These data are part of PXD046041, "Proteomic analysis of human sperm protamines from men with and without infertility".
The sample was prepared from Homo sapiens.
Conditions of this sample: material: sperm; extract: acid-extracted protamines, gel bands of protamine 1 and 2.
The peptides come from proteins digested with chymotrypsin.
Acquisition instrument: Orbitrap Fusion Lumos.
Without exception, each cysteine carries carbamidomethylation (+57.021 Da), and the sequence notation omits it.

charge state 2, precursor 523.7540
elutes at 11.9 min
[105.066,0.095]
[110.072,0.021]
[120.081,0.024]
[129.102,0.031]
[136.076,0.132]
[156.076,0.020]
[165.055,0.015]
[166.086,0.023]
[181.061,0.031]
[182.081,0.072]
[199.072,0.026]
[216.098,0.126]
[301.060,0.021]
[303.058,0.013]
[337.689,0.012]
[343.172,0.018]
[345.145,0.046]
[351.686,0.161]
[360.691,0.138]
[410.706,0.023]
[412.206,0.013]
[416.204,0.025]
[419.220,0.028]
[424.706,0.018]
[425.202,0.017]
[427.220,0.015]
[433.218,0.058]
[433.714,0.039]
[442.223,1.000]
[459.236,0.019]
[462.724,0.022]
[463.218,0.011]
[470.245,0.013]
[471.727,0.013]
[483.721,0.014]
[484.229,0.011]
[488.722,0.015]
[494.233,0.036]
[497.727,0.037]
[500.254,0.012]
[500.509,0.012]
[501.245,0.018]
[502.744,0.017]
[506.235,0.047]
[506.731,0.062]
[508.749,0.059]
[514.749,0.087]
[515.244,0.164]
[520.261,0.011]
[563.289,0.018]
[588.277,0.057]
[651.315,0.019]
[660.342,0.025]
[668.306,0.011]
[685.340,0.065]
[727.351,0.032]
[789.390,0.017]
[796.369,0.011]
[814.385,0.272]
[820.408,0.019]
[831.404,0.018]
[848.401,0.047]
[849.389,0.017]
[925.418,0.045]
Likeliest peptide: SQSRSRYY
Chance of being right: 99%
Calculated mass: 1045.4941 Da
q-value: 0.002
Observed mass: 1045.493 Da
Explained peaks: 182.08 -> y1 +Y; 345.15 -> y2 +Y; 501.25 -> y3 +R; 588.28 -> y4 +S; 831.40 -> y6 +SR; 416.20 -> y6 2+; 216.10 -> b2 +SQ; 459.24 -> b4 +SR; 351.69 -> b6 2+ +SR; 433.22 -> b7 2+ +Y; 727.35 -> y5-NH3; 814.39 -> y6-NH3; 471.73 -> y7-NH3 2+; 199.07 -> b2-NH3; 685.34 -> b6-NH3; 343.17 -> b6-NH3 2+; 848.40 -> b7-NH3; 424.71 -> b7-NH3 2+; 514.75 -> p-H2O 2+; 515.24 -> p-NH3 2+; 136.08 -> immonium Y